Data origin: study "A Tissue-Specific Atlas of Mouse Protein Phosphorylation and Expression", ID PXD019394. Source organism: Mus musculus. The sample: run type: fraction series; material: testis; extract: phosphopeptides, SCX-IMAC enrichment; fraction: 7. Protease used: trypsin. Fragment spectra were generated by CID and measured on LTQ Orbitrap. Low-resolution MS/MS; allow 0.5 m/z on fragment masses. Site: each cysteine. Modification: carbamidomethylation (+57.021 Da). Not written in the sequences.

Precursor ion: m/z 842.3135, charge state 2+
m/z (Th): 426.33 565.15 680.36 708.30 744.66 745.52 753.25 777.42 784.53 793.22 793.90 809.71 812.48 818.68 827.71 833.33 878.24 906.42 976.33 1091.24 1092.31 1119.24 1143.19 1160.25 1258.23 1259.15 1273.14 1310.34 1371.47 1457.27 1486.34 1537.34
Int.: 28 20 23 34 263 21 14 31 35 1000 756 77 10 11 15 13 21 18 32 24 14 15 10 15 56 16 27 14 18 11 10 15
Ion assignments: 1091.24 = y8 | 1258.23 = y9 +S(ph) | 426.33 = b4 | 708.30 = b6 +S(ph)D | 878.24 = y7-H3PO4 | 1160.25 = y9-H3PO4 | 777.42 = b7-H3PO4 | 906.42 = b8-H3PO4 | 1310.34 = b11-H3PO4 | 793.22 = p-H3PO4++ | 1092.31 = y8 M+1 | 1259.15 = y9 M+1
Match: AKILS(ph)DS(ph)EDCEEK - 99%
Mods: phosphorylation on S5 and phosphorylation on S7
Monoisotopic mass: 1682.6148 Da
Mass error: -1.4 ppm
Bonds covered: 3 of 12
Species: Mus musculus